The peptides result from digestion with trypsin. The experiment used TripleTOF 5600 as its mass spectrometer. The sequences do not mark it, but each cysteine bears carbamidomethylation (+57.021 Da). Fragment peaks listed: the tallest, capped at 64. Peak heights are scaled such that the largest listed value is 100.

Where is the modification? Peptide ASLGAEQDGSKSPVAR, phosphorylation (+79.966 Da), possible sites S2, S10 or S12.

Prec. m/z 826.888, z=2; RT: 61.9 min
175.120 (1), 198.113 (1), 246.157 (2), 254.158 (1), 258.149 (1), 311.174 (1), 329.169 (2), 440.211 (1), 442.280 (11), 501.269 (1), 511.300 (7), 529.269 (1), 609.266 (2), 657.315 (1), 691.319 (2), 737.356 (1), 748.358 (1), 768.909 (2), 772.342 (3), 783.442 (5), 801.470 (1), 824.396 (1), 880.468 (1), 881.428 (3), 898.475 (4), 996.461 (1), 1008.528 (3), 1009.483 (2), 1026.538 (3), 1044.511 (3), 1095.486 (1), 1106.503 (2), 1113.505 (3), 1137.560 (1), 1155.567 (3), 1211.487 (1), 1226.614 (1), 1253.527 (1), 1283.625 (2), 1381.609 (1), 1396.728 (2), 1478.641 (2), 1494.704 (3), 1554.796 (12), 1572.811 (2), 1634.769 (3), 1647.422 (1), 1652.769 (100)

Modification site S12, peptide ASLGAEQDGSKS(ph)PVAR. It is S12, and not S10, that fits y5 at 609.266, y6 at 737.356 and b11 at 1044.511. The ion evidence from b8 at 772.342, y8 at 881.428 and y14 at 1494.704 matches a modified S12 and not a modification on S2.

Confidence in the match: confident
Peak identities: {"p": 1652.769, "y4": 442.280, "y5-H3PO4": 511.300, "y8-H3PO4": 783.442, "y9-H3PO4": 898.475, "y8": 881.428, "y11-H3PO4": 1155.567, "b12-H3PO4": 1113.505, "y10-H3PO4": 1026.538, "y14": 1494.704, "b8": 772.342, "b11": 1044.511, "y2": 246.157, "y13-H3PO4": 1283.625, "y5": 609.266, "y13++": 691.319, "y14-H3PO4": 1396.728, "y10-H2O": 1106.503, "b15": 1478.641, "y11": 1253.527, "b6": 529.269, "y9": 996.461, "y13": 1381.609, "y6": 737.356, "y7": 824.396, "b12": 1211.487, "y1": 175.120, "b4-H2O": 311.174, "y12-H3PO4": 1226.614, "a6": 501.269, "b7": 657.315}